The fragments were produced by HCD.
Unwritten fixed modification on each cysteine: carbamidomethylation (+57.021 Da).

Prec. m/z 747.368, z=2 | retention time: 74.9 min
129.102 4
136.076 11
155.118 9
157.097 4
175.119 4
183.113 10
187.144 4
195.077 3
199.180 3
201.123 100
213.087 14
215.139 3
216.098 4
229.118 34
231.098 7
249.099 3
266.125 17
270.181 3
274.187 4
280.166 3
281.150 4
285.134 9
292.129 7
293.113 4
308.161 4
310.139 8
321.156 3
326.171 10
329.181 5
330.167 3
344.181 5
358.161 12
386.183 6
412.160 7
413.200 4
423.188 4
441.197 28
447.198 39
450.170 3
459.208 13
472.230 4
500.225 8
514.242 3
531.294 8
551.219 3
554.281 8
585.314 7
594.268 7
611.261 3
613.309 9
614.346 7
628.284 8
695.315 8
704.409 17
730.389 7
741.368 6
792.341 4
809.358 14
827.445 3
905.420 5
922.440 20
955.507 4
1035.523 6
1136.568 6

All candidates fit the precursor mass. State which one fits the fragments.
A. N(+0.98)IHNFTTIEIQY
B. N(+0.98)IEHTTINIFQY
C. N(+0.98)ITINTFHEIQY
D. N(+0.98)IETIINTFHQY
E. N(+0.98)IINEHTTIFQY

Choose D, N(+0.98)IETIINTFHQY. The b and y ion matches total 2 for A, 4 for B, 3 for C, 11 for D and 2 for E.

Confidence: high, 99%
Interpreted peaks: {"y2": 310.139, "y3": 447.198, "y4": 594.268, "y5": 695.315, "y6": 809.358, "y7": 922.440, "y8": 1035.523, "y9": 1136.568, "b2": 229.118, "b3": 358.161, "b4": 459.208, "y2-H2O": 292.129, "y2-NH3": 293.113, "y7-NH3": 905.420, "b4-H2O": 441.197, "b5-H2O": 554.281, "a2": 201.123, "a3": 330.167, "int(TI-CO)": 187.144, "int(ET-H2O)": 213.087, "int(TI)": 215.139, "int(NT)": 216.098, "int(ET)": 231.098, "int(HQ)": 266.125, "int(FH)": 285.134, "int(IET-H2O)": 326.171, "int(INT)": 329.181, "int(IET)": 344.181, "int(TFH)": 386.183, "int(NTFH)": 500.225, "int(TFHQ)": 514.242, "imm. Y": 136.076}